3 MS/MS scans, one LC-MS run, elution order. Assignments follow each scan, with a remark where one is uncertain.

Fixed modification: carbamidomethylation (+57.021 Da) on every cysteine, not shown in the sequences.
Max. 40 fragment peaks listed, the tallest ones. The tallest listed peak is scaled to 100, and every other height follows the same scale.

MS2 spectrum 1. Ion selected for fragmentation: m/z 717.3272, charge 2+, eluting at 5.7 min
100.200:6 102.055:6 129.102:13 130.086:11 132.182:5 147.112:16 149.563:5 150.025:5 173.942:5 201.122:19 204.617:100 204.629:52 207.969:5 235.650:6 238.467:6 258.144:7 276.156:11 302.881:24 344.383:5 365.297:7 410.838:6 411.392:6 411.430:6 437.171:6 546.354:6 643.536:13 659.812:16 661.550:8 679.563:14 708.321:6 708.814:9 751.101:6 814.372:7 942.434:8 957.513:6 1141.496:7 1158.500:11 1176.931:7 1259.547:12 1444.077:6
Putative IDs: unknown

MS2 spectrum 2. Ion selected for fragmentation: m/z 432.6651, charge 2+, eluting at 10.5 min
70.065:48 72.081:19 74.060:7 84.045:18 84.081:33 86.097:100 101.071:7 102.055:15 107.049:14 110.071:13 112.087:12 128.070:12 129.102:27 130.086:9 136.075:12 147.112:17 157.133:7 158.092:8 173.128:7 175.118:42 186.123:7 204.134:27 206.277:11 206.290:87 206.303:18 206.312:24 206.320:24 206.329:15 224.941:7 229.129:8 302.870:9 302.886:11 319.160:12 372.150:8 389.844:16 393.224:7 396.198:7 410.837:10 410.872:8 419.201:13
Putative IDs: none found

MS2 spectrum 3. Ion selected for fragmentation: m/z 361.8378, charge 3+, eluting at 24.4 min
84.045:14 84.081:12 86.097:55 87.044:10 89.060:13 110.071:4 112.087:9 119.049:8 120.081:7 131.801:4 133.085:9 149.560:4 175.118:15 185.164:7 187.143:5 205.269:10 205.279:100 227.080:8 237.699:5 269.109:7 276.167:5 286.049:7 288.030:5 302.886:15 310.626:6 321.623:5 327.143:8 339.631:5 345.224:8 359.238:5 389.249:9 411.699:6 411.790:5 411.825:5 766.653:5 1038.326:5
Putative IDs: no peptide assigned

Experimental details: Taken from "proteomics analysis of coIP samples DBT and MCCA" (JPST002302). Taxonomy: Mus musculus. The sample: genotype: wild type; treatment: IgG control pull-down. Digestion enzyme: trypsin. Precursors were fragmented using HCD; instrument: Q Exactive.